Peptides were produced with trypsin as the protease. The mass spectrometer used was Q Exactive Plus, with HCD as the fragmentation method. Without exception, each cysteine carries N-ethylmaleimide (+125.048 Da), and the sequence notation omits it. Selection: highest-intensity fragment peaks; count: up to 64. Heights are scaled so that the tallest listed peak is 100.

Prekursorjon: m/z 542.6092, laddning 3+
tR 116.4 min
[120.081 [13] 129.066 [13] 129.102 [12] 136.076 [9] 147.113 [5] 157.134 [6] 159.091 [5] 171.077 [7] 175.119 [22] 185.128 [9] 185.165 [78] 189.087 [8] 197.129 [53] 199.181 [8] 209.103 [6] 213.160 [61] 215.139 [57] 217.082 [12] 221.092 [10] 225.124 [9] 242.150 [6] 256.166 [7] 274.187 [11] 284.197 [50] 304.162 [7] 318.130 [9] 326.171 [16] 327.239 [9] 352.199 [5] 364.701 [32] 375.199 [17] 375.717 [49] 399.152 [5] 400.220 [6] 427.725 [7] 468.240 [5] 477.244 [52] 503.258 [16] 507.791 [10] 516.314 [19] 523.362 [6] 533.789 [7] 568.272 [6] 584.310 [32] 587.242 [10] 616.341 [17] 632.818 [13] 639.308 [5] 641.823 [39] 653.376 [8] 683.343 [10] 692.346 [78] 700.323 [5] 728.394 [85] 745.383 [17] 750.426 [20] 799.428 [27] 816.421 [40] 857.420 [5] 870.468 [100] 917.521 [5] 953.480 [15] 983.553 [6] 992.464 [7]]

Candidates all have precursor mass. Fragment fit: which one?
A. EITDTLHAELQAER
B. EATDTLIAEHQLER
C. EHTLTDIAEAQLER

A
b and y ion matches: 13 for A, 2 for B and 5 for C.

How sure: very high
Peak identities: 175.119 (y1); 304.162 (y2); 375.199 (y3); 503.258 (y4); 616.341 (y5); 745.383 (y6); 816.421 (y7); 953.480 (y8); 477.244 (y8++); 533.789 (y9++); 584.310 (y10++); 641.823 (y11++); 692.346 (y12++); 468.240 (y8-H2O++); 632.818 (y11-H2O++); 683.343 (y12-H2O++); 225.124 (b2-H2O); 326.171 (b3-H2O); 992.464 (b9-H2O); 215.139 (a2); 318.130 (int. TDT); 352.199 (int. TLH)
Probably mixed in: VLAAPDIEVR/2 at m/z 541.81, with 213.160 (b2); 274.187 (y2); 284.197 (b3); 516.314 (y4); 728.394 (y6); 799.428 (y7); 870.468 (y8); 983.553 (y9)